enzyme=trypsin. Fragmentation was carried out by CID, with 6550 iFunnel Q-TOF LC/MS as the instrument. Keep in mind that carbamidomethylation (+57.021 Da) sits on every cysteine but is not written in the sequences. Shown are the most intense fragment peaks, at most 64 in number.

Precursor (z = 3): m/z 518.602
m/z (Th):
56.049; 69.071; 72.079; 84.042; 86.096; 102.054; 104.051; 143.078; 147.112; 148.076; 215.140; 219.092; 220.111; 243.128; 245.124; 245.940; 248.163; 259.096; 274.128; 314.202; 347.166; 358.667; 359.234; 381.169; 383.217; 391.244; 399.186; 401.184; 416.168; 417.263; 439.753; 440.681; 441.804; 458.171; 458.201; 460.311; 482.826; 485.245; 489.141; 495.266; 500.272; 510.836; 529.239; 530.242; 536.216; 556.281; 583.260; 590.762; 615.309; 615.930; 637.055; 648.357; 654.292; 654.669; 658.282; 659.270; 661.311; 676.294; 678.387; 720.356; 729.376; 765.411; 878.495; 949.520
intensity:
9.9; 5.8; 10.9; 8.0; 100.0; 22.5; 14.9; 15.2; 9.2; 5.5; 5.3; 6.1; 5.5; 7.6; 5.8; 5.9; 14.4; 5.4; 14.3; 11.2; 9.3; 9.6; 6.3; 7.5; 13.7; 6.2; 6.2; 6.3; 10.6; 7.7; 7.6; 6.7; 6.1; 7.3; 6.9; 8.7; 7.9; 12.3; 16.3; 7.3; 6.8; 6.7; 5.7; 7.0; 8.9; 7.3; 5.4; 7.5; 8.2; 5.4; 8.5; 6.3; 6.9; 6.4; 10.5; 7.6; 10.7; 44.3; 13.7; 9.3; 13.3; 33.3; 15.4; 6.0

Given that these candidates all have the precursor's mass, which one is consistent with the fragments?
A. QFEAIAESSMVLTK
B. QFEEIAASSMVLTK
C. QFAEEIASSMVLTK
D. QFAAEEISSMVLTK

D, namely QFAAEEISSMVLTK. Matched b and y fragment ions: 6 for A, 6 for B, 8 for C and 10 for D.

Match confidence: very strong
Assignments: {"Imm-V": 72.079, "Imm-L/I": 86.096, "Imm-E": 102.054, "Imm-M": 104.051, "y1": 147.112, "int LT": 215.140, "y2": 248.163, "b3": 347.166, "y7(2+)": 383.217, "b4-NH3": 401.184, "y8(2+)": 439.753, "y4": 460.311, "y9-H2O(2+)": 495.266, "b5-H2O": 529.239, "b6-H2O": 658.282, "b6-NH3": 659.270, "b6": 676.294, "y6": 678.387, "y7": 765.411, "y8": 878.495}